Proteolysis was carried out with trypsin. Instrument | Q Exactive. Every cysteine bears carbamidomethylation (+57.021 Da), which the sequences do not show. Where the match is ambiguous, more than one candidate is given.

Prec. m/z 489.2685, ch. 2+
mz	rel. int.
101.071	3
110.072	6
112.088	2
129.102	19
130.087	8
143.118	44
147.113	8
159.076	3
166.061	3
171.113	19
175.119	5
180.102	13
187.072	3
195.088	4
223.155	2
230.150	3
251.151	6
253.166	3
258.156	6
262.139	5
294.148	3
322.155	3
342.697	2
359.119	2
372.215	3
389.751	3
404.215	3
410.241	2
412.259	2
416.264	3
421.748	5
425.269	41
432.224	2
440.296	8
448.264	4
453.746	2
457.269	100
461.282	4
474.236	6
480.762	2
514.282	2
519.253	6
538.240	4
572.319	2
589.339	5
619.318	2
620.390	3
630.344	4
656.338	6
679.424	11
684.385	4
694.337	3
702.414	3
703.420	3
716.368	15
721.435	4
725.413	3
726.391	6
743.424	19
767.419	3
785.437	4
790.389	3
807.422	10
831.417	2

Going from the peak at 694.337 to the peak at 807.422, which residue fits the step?
The gap amounts to 113.085; the matching residue is leucine or isoleucine (L/I) at residue mass 113.084.

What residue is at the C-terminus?
That is lysine (K).

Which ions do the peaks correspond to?
m/z 147.113: y1 +K
m/z 294.148: y2 +M(+15.99)
m/z 538.240: y4 +PM(+15.99)
m/z 694.337: y5 +R
m/z 807.422: y6 +L
m/z 404.215: y6++
m/z 453.746: y7++ +V
m/z 171.113: b2 +AV
m/z 440.296: b4 +LR
m/z 684.385: b6 +PM(+15.99)
m/z 342.697: b6++
m/z 831.417: b7 +M(+15.99)
m/z 129.102: y1-H2O
m/z 130.087: y1-NH3
m/z 230.150: y2-CH4SO
m/z 474.236: y4-CH4SO
m/z 743.424: y6-CH4SO
m/z 790.389: y6-NH3
m/z 372.215: y6-CH4SO++
m/z 421.748: y7-CH4SO++
m/z 620.390: b6-CH4SO
m/z 767.419: b7-CH4SO
m/z 143.118: a2
m/z 457.269: p-CH4SO++
m/z 514.282: internal LRPM(+15.99)
m/z 112.088: immonium R-NH3

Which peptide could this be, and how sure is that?
AVLRPM(+15.99)M(+15.99)K
Probability correct: 99%
Also possible: none